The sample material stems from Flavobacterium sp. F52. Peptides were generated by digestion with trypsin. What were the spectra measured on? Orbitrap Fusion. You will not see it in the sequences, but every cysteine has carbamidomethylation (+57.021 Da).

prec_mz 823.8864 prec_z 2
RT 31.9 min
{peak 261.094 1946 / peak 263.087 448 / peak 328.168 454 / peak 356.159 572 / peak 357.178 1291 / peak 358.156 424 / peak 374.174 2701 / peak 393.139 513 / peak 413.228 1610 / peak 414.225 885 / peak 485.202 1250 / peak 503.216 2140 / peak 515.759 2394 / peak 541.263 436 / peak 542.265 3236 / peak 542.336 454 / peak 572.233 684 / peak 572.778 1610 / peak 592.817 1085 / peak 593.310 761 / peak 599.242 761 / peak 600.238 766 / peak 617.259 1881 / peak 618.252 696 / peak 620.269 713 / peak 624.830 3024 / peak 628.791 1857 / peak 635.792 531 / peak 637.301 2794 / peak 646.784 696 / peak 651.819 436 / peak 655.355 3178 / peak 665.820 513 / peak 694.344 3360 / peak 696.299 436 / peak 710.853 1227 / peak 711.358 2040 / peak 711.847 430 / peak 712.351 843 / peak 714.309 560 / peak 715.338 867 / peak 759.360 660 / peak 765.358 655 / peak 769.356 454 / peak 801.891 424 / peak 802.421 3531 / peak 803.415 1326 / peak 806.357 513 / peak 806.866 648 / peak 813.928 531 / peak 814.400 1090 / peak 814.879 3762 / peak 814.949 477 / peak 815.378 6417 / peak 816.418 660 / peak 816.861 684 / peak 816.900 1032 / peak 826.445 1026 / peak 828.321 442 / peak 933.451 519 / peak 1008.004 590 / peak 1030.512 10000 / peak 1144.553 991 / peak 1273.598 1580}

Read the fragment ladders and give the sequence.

The precursor at m/z 823.8864 with charge 2+ has a neutral mass of 1645.758 Da.

The y ladder begins at 19.018 (water plus a proton) and is read from the C-terminus:
y(n) 413.228: +394.210 = a stretch that the mass alone does not identify
y(n) 542.265: +129.037 = E
y(n) 655.355: +113.090 = L/I
y(n) 802.421: +147.066 = F
y(n) 933.451: +131.030 = M
y(n) 1030.512: +97.061 = P
y(n) 1144.553: +114.041 = N
y(n) 1273.598: +129.045 = E
Difference between MH+ and the last y ion: 373.17 = a stretch that the mass alone does not identify

b ions: N-terminus first, starting mass one proton (1.007):
b2 261.094: +260.087 = tentatively E + M, order unknown
b3 374.174: +113.080 = L/I
b4 503.216: +129.042 = E
b5 617.259: +114.043 = N
b6 714.309: +97.050 = P

Reading, N- to C-terminus: [260.087]LENPMFLE[394.210] (unresolved stretches are given as masses). Read L as L or I.

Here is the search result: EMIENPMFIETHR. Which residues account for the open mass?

260.087 Da is EM, whose residues add up to 260.083.
394.210 Da is THR, whose residues add up to 394.208.
Whole peptide: calculated 1645.759 Da, measured 1645.758.

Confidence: high
Ion assignments: 1030.51 [y8] | 815.38 [precursor-NH3++] | 814.88 [precursor-H2O++] | 802.42 [y6] | 542.27 [y4] | 655.36 [y5] | 637.30 [y10++] | 374.17 [b3] | 515.76 [y8++] | 503.22 [b4] | 261.09 [b2] | 617.26 [b5] | 628.79 [y10-NH3++] | 413.23 [y3] | 572.78 [y9++] | 1273.60 [y10] | 357.18 [internal IEN] | 485.20 [b4-H2O] | 1144.55 [y9] | 600.24 [b5-NH3] | 599.24 [b5-H2O] | 759.36 [y12++] | 356.16 [b3-H2O] | 714.31 [b6] | 933.45 [y7] | 828.32 [b7-NH3] | 696.30 [b6-H2O]